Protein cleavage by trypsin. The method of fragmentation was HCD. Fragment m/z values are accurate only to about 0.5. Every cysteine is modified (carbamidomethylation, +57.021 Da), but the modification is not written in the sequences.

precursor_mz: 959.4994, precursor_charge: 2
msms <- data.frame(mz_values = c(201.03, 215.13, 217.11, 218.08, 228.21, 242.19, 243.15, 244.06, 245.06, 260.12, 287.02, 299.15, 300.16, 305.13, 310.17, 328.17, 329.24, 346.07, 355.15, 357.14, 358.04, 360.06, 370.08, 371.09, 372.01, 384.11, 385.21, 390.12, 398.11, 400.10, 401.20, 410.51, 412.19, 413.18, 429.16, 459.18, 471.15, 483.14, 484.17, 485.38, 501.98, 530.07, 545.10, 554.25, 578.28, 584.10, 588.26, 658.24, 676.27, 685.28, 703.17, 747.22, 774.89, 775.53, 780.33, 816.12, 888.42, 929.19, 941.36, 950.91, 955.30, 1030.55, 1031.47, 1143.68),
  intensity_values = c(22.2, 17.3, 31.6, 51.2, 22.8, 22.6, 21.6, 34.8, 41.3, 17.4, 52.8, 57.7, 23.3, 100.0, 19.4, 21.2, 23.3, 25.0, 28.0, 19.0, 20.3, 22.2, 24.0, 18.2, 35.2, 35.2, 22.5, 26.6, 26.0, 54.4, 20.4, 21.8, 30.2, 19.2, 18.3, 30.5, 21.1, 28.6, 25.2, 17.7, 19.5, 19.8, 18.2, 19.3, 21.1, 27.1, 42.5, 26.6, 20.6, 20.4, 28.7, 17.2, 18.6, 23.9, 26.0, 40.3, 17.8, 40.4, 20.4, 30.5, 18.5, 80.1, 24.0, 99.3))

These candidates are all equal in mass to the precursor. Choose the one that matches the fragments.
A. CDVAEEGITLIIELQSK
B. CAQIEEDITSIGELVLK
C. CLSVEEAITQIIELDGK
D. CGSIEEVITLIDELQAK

Which one? D, CGSIEEVITLIDELQAK.

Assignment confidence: very strong, 99%
Assigned peaks:
- 305.13: b3
- 1143.68: y10
- 1030.55: y9
- 400.10: b4-H2O
- 287.02: b3-H2O
- 218.08: y2 or b2
- 588.26: y5
- 929.19: y8
- 816.12: y7
- 459.18: y4
- 703.17: y6
- 390.12: a4
- 658.24: b6-H2O
- 346.07: y3
- 1031.47: y9 13C
- 328.17: y3-H2O
- 676.27: b6
- 401.20: b4-H2O 13C
- 685.28: y6-H2O
- 888.42: b8
- 747.22: a7